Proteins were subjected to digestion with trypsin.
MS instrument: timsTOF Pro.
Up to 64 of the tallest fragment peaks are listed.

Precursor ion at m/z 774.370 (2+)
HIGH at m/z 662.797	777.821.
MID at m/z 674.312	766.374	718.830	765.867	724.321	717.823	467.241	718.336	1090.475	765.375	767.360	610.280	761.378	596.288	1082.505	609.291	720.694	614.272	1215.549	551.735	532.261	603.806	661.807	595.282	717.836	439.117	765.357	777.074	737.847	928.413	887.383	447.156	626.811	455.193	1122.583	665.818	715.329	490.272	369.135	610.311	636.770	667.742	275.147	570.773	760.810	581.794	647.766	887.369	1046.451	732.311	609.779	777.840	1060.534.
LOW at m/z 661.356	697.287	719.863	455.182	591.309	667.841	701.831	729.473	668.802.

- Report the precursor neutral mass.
  The calculation (m/z − 1.00728) × 2 returns 1546.725 Da.

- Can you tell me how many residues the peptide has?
  Its length is 13 residues.

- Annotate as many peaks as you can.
  595.28 b6, 610.28 y9++, 661.36 y5, 674.31 y11++, 717.84 y12++, 724.32 b7, 765.38 p-H2O++, 765.87 p-NH3++, 766.37 p-NH3++ isotope, 887.38 b8, 1082.51 y8, 1215.55 b11

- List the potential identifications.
  1. ISAGHEEYLNTWK (99%)

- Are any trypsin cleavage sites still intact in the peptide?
  No missed cleavages.

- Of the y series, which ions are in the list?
  y5, y8, y9, y11 and y12.